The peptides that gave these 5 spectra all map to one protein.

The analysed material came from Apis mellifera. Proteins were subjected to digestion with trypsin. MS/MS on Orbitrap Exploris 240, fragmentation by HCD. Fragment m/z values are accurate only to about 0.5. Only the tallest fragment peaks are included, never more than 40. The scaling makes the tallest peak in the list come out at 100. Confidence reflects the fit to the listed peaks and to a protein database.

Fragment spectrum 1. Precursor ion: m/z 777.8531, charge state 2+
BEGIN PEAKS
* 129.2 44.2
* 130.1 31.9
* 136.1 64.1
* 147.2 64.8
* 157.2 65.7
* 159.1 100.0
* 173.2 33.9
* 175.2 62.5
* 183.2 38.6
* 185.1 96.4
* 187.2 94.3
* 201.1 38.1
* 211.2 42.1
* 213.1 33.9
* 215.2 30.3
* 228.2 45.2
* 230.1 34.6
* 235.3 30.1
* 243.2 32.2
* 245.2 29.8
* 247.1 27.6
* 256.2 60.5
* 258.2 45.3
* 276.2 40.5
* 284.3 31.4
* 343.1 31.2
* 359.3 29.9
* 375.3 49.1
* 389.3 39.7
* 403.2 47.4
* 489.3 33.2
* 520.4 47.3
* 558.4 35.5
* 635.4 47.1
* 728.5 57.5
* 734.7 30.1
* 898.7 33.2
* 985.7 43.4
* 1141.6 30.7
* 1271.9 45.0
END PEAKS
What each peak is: {"y1 +K": 147.2, "y2 +E": 276.2, "y3 +I": 389.3, "y4 +M": 520.4, "y5 +D": 635.4, "y9": 1141.6, "b2 +DA": 187.2, "y1-H2O": 129.2, "a2": 159.1, "Y immonium": 136.1}
Matches:
* DALNDEYVDMIEK: 99%

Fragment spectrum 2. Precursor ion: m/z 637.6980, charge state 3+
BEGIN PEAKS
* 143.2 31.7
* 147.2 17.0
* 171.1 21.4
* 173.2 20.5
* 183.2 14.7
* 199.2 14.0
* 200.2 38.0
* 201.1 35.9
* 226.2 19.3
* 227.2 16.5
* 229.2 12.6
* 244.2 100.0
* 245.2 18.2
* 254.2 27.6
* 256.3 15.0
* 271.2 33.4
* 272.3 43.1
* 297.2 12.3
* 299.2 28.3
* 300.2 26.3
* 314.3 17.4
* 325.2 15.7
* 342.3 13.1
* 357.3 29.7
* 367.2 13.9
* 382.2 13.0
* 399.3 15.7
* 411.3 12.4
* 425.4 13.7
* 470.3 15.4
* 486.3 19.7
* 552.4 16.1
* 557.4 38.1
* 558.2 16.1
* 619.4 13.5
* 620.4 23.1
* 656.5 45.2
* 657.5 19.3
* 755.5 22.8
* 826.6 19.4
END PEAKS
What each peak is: {"y1 +K": 147.2, "y2 +P": 244.2, "y3 +L": 357.3, "y4 +E": 486.3, "y5 +A": 557.4, "y6 +V": 656.5, "y7 +V": 755.5, "y8 +A": 826.6, "b2 +AA": 143.2, "b3 +G": 200.2, "b4 +V": 299.2, "y2-H2O": 226.2, "b7-H2O": 552.4, "b14-H2O^2": 619.4, "a4": 271.2, "a5 or b8^2": 342.3, "y5+i": 558.2, "y6+i": 657.5}
Matches:
* AAGVASLLTTAEAVVAELPK: 99%

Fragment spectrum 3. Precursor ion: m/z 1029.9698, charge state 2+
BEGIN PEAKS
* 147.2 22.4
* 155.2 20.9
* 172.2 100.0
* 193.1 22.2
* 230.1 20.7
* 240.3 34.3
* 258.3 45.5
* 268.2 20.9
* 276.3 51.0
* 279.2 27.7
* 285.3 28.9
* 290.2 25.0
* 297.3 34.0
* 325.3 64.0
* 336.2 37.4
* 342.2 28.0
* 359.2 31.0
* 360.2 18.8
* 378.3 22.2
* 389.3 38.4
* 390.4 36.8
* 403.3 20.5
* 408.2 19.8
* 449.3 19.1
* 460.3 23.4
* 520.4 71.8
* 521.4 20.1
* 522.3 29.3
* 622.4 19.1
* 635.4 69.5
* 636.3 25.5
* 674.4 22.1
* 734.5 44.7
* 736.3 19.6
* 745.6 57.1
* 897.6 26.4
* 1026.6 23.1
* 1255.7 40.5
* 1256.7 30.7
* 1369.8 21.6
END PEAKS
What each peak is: {"y1 +K": 147.2, "y2 +E": 276.3, "y3 +I": 389.3, "y4 +M": 520.4, "y5 +D": 635.4, "y6 +V": 734.5, "y7 +Y": 897.6, "y8 +E": 1026.6, "y10 +ND": 1255.7, "b2 +GN": 172.2, "b3 +L": 285.3, "b4 +G": 342.2, "y2-H2O": 258.3, "b2-NH3": 155.2, "b3-NH3": 268.2, "b4-NH3": 325.3, "b7-NH3": 674.4, "y4+i": 521.4, "y5+i": 636.3, "y10+i": 1256.7}
Matches:
* GNLGYDALNDEYVDMIEK: 99%

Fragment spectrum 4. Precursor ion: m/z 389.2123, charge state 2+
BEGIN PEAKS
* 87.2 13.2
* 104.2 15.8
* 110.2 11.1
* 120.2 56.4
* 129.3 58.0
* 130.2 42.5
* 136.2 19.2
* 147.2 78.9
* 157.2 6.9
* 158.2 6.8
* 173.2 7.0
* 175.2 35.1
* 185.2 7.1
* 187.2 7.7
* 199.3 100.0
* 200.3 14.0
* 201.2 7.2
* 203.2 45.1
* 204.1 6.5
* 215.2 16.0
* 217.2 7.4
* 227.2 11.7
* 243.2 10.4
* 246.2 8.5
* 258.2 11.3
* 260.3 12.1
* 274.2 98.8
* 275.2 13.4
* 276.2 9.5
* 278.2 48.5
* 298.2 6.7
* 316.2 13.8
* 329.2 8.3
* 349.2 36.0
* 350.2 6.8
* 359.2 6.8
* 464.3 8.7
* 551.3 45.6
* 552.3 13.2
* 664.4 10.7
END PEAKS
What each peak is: {"y1 +K": 147.2, "y2 +M": 278.2, "y3 +A": 349.2, "y4 +D": 464.3, "y5 +S": 551.3, "y6 +I": 664.4, "b2 +LI": 227.2, "y2-H2O": 260.3, "a2": 199.3, "M immonium": 104.2, "y3+i": 350.2, "y5+i": 552.3}
Matches:
* LISDAMK: 99%

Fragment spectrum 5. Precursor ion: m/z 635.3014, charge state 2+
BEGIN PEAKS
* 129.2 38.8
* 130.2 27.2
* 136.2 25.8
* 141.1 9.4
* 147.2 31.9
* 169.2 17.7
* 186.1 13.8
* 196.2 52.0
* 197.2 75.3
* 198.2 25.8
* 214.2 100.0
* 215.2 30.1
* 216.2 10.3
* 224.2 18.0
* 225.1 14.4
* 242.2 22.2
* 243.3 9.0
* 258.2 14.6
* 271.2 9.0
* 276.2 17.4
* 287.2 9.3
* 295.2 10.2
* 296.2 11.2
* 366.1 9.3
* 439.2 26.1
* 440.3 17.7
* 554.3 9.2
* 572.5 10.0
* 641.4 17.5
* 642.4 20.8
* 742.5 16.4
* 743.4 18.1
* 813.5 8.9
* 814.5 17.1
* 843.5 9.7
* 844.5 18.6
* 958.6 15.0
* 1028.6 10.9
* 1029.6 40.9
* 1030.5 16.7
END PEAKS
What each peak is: {"y1 +K": 147.2, "y2 +E": 276.2, "y3 +Y": 439.2, "y4 +D": 554.3, "y5 +S": 641.4, "y6 +T": 742.5, "y7 +T": 843.5, "y9 +AN": 1028.6, "b2 +QI": 242.2, "y1-H2O": 129.2, "y2-H2O": 258.2, "b2-H2O": 224.2, "b3-H2O": 295.2, "b3-NH3": 296.2, "b8-H2O": 813.5, "b8-NH3": 814.5, "a2": 214.2, "Y immonium": 136.2}
Matches:
* QIANTTSDYEK: 99%

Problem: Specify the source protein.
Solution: Heat shock protein 60A (409384, A0A7M7R753).

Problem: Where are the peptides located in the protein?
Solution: LISDAMK (180-186), QIANTTSDYEK (372-382), GNLGYDALNDEYVDMIEK (492-509), DALNDEYVDMIEK (497-509), AAGVASLLTTAEAVVAELPK (525-544).

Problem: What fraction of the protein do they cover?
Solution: Out of 570 residues, 56; that is 10%.